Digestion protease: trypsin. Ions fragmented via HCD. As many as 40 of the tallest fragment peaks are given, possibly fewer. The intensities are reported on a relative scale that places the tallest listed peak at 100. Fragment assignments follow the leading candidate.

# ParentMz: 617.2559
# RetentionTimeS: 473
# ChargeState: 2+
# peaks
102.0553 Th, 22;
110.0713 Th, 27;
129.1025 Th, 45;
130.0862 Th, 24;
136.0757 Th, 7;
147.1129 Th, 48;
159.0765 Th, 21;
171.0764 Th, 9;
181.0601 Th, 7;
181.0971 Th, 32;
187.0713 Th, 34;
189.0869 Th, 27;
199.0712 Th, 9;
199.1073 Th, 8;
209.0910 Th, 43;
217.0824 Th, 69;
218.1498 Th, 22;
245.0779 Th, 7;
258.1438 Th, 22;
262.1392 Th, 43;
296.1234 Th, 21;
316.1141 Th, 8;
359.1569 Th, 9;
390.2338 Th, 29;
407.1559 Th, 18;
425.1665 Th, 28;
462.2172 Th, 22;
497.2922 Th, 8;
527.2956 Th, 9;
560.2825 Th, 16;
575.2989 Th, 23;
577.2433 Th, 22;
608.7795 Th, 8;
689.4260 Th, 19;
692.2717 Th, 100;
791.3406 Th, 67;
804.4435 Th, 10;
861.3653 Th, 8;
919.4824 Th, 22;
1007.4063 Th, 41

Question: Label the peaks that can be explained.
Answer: 147.11 (y1) | 262.14 (y2) | 462.22 (y4) | 577.24 (y5) | 692.27 (y6) | 791.34 (y7) | 1007.41 (y9) | 129.10 (y1-H2O) | 130.09 (y1-NH3) | 209.09 (b2-H2O) | 296.12 (b3-H2O) | 425.17 (b4-H2O) | 102.06 (a1) | 199.11 (a2) | 159.08 (int(DA-CO)) | 187.07 (int(DA)) | 189.09 (int(SE-CO)) | 199.07 (int(SE-H2O)) | 217.08 (int(SE)) | 245.08 (int(ED)) | 316.11 (int(DAE))

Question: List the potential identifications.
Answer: EPSEVDDAEDK
Conf.: 0.90